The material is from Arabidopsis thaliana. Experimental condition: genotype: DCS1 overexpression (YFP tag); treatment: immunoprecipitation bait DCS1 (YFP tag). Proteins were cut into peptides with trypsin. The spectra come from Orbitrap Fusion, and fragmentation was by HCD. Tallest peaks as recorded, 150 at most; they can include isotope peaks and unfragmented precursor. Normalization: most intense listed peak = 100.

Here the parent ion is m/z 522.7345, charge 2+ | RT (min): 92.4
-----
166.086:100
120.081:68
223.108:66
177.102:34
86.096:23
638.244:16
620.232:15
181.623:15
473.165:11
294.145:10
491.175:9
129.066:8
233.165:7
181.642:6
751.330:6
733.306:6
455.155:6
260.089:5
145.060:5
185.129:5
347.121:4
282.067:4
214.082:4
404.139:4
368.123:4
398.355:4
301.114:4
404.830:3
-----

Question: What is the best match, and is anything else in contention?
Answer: SGSSGDFIAGF
Probability correct: 99%

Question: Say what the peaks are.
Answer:
m/z 166.086: y1
m/z 223.108: y2
m/z 294.145: y3
m/z 145.060: b2
m/z 491.175: b6
m/z 638.244: b7
m/z 751.330: b8
m/z 214.082: b3-H2O
m/z 301.114: b4-H2O
m/z 473.165: b6-H2O
m/z 620.232: b7-H2O
m/z 733.306: b8-H2O
m/z 129.066: int. AG
m/z 185.129: int. IA
m/z 260.089: int. SGD
m/z 347.121: int. SSGD
m/z 86.096: immonium L/I
m/z 120.081: immonium F

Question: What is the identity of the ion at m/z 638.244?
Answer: Identity of m/z 638.244: b7 - the first 7 residues (SGSSGDF), charge 1+.

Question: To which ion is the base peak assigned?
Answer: m/z 166.086 is labelled y1, which refers to the last residue (F), charge 1+.

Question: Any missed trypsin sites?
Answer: No.

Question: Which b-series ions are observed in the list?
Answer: b2, b6, b7 and b8.